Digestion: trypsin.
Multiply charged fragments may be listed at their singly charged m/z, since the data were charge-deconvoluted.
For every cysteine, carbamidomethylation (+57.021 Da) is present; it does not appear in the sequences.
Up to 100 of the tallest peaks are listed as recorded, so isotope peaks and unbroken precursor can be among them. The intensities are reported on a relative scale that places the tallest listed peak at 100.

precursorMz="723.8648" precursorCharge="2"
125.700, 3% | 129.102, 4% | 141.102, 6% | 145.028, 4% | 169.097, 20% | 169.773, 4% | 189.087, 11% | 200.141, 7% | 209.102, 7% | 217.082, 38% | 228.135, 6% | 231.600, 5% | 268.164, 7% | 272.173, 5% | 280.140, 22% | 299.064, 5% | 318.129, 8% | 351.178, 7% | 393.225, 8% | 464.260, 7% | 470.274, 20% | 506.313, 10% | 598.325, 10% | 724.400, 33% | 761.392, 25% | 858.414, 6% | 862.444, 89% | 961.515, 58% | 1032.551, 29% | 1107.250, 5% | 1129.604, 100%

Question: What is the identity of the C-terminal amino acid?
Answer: That is arginine (R).

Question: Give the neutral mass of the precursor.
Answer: Neutral mass: 1445.715 Da; formula: (m/z − 1.00728) × 2.

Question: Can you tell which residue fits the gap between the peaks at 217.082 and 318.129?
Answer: Observed 101.047, residue mass 101.048, matched to threonine (T).

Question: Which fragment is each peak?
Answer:
int. PA-CO: 141.10
int. PA: 169.10
a2+: 189.09
b2+: 217.08
int. PAV: 268.16
y2+: 272.17
b3+: 318.13
y4+: 470.27
y6+: 761.39
y7+: 862.44
y8+: 961.52
y9+: 1032.55
y10+: 1129.60

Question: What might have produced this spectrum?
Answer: SETPAVTYQPTPR
Match confidence: confident

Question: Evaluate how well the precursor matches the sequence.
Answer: Compared with the calculated m/z (723.8648), the error amounts to 0.0 ppm.

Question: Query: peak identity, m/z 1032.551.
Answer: Ion: y9+. m/z: 1032.551. Corresponds to the last 9 residues (AVTYQPTPR), charge 1+.